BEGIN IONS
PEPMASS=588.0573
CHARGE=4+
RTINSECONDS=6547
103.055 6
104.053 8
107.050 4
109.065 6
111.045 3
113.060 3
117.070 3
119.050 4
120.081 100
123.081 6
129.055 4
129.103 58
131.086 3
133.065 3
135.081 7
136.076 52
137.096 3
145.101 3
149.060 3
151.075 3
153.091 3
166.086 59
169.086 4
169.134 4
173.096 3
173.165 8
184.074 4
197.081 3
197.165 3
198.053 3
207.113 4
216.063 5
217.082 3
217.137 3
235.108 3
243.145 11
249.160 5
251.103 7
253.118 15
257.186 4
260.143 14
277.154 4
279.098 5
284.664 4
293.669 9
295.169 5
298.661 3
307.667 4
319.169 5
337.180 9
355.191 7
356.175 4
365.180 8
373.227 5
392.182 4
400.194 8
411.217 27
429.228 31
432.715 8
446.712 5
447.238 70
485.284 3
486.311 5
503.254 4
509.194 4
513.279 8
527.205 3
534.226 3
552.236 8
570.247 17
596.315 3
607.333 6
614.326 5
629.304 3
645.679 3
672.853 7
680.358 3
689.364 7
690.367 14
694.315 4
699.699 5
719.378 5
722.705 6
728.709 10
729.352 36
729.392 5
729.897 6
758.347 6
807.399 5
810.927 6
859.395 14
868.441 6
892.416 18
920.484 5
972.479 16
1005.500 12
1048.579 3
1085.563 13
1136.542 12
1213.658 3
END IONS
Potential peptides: {"AGRDLTDYLMKILTERGYSF": "99%"}
Molecular formula: C105H165N27O32S
Precursor mass error: +7.1 ppm
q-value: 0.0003
Annotation:
120.081: Imm-F
166.086: y1
136.076: Imm-Y
729.352: b7
892.416: b8
972.479: y8
253.118: y2
260.143: internal MK
859.395: y7
1085.563: y9
1005.500: b9
1136.542: b10
728.709: b19+++
400.194: b4
104.053: Imm-M
513.279: b5
365.180: b7++
689.364: b12++
672.853: y11++
251.103: internal YS
607.333: y10++
810.927: y13++
729.897: y12++ iso1
868.441: y14++
758.347: y6
279.098: internal DY
373.227: internal LMK
614.326: b6
249.160: internal YL-CO
729.392: y12++
486.311: internal LMKI
446.712: b8++
699.699: b18+++
307.667: b6++
277.154: internal YL
356.175: b7-H2O++
392.182: internal DYL
503.254: b9++
235.108: y2-H2O
1213.658: y10
680.358: b12-H2O++
298.661: b6-H2O++
629.304: y5
217.082: internal TD
485.284: a5
596.315: b6-H2O

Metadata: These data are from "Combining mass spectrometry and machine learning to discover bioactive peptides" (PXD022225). The sample analysed here came from Mus musculus. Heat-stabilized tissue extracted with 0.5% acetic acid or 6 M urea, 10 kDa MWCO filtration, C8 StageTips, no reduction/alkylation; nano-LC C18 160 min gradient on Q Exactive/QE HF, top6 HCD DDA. Conditions of this sample: material: brain; strain: C57BL/KS; genotype: Lepr db/+; health: lean control; time: age 15 weeks. Keep in mind that nobody digested this sample with a protease before measuring it. Fragmentation = HCD.